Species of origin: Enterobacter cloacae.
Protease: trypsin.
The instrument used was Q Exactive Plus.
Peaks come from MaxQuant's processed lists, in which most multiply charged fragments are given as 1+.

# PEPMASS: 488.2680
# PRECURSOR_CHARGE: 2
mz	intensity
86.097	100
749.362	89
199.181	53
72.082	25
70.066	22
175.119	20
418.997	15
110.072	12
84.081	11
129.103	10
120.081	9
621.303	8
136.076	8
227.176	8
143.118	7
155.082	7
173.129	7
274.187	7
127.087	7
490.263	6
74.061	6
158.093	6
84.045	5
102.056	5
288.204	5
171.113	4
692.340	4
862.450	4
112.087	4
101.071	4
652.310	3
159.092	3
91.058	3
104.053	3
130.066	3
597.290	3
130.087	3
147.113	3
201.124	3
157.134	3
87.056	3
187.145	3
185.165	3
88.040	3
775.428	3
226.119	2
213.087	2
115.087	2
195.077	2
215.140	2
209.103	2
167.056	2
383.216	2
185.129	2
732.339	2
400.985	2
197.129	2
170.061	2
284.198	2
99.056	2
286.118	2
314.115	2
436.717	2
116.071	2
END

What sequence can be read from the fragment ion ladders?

The precursor appears at m/z 488.2680 with charge 2+; its neutral mass is 974.521 Da.

y series read C-terminus first; origin at water plus a proton (19.018):
y1 175.119: +156.101 = R
y2 274.187: +99.068 = V
y4 490.263: +216.076 = a gap that may be D + T, or E + S (this step gives no order)
y5 621.303: +131.040 = M
y6 692.340: +71.037 = A
y7 749.362: +57.022 = G
y8 862.450: +113.088 = L/I
Whole peptide (MH+) minus the last y ion: 113.08 = L/I

The b-ion series, read from the N-terminus, with a start of 1.007 (one proton):
b2 227.176: +226.169 = perhaps L/I + L/I
b3 284.198: +57.022 = G

Putting the steps together: LLGAM<216.076>VR. This is not a full sequence. L is written for L/I.

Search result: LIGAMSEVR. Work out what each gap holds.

SE weighs 216.075, for the gap of 216.076.
Total: 974.522 Da calculated, 974.521 Da from the precursor.

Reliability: high
Peak labels:
175.119,y1
274.187,y2
490.263,y4
621.303,y5
692.340,y6
749.362,y7
862.450,y8
227.176,b2
284.198,b3
158.093,y1-17
732.339,y7-17
199.181,a2
143.118,internal-IG-28
171.113,internal-IG
72.082,Imm-V
84.045,Imm-E-18
86.097,Imm-L/I
102.056,Imm-E
104.053,Imm-M
112.087,Imm-R-17